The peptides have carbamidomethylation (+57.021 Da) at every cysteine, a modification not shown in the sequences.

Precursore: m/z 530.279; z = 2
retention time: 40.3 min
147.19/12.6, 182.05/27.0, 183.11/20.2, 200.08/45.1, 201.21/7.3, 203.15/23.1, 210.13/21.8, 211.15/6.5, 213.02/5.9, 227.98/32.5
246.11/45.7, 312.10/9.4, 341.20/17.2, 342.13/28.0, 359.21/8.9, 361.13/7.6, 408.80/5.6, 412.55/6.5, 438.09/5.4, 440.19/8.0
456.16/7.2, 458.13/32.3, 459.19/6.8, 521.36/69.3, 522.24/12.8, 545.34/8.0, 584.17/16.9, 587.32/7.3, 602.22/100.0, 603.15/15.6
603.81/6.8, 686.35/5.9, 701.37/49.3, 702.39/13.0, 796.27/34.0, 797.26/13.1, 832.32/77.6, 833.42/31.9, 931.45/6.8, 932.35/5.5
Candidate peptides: {"QVMVGSPDVK": "almost certain, 99%"}
Elemental formula: C45H78N12O15S; Share of listed intensity explained: 78%; Cleavages seen: 8 of 9; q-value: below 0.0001; Organism: Filifactor alocis; Precursor neutral mass: 1058.543 Da; Residues the ladder does not order: S6-P7
Fragment assignments: y1 = 147.19, y2 = 246.11, y3 = 361.13, y5 = 545.34, y6 = 602.22, y7 = 701.37, y8 = 832.32, y9 = 931.45, b2 = 227.98, b3 = 359.21, b2-H2O = 210.13, b3-H2O = 341.20, b3-NH3 = 342.13, b8-H2O = 796.27, a2 = 200.08, y4 or b4 = 458.13, b6-H2O or y6-H2O = 584.17, precursor-H2O^2+ = 521.36, y6 M+1 = 603.15, y7 M+1 = 702.39, y8 M+1 = 833.42

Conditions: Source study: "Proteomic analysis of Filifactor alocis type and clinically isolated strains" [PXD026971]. The specimen is from Filifactor alocis. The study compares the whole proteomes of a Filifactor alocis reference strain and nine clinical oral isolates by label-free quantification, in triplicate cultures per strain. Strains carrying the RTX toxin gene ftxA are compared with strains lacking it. Recorded for this sample: material: cells; medium: fastidious anaerobe agar; time: 3 days; extract: tryptic digest (PreOmics iST). The peptides come from proteins digested with trypsin. Note that the data were acquired on Orbitrap Fusion with HCD fragmentation. Fragment tolerance: 0.5 m/z.